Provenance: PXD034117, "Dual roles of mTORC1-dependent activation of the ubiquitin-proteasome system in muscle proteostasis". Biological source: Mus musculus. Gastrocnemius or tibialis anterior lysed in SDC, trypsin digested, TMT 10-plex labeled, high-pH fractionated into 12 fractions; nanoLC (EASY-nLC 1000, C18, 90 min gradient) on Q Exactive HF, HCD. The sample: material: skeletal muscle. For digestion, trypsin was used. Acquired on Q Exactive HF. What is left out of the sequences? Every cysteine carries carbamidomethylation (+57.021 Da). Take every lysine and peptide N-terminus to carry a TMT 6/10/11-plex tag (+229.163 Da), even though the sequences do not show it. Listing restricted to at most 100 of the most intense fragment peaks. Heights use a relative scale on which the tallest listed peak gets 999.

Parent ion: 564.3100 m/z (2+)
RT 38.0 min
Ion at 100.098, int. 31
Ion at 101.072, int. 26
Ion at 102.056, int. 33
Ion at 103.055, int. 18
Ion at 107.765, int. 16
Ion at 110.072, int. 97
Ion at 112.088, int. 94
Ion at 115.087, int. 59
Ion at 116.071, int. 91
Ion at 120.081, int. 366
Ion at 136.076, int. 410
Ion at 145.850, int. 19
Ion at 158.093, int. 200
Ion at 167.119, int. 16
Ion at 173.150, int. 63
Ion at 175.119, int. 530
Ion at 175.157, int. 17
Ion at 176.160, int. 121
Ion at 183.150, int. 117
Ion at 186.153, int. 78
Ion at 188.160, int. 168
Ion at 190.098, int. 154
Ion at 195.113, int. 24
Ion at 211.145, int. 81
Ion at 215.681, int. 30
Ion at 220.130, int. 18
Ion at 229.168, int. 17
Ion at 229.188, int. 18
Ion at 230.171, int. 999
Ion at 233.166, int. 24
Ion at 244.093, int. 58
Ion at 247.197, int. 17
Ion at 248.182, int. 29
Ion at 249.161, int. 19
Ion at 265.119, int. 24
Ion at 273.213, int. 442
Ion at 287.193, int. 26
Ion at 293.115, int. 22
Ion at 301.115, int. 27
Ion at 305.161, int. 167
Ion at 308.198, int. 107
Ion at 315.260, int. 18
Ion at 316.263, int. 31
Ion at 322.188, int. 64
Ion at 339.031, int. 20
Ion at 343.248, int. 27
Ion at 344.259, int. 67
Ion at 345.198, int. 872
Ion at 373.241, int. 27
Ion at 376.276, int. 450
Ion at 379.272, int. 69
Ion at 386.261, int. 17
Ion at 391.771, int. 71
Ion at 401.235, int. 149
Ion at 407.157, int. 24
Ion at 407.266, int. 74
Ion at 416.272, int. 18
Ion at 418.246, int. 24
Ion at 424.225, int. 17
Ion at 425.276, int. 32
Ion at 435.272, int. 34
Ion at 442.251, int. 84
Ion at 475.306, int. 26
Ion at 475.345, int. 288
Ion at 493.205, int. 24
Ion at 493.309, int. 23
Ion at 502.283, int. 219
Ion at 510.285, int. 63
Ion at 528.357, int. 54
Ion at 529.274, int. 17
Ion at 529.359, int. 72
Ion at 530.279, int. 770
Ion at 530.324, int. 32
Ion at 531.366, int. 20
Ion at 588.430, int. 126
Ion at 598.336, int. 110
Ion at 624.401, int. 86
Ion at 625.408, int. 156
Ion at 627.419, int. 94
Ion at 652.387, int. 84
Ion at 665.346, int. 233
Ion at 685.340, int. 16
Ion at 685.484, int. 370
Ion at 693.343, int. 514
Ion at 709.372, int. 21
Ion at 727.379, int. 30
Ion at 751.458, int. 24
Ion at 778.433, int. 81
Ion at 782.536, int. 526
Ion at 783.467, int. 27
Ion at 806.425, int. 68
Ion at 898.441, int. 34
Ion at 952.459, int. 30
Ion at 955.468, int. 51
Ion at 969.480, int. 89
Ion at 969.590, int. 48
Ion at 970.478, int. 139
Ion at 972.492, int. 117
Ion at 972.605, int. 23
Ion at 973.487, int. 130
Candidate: GNEYIFR [low]; alternatively GNEYLFR [low]
The I/L forms fit the peaks equally well.
Annotation, taking the likeliest candidate:
* 102.06 = imm. E
* 112.09 = imm. R-NH3
* 120.08 = imm. F
* 136.08 = imm. Y
* 158.09 = y1-NH3
* 175.12 = y1
* 230.17 = intact tag
* 287.19 = b1
* 305.16 = y2-NH3
* 322.19 = y2
* 373.24 = a2
* 401.24 = b2
* 407.16 = int(NEY)
* 418.25 = y3-NH3
* 424.23 = int(YIF)
* 435.27 = y3
* 502.28 = a3
* 530.28 = b3
* 598.34 = y4
* 665.35 = a4
* 693.34 = b4
* 709.37 = y5-H2O
* 727.38 = y5
* 778.43 = a5
* 806.43 = b5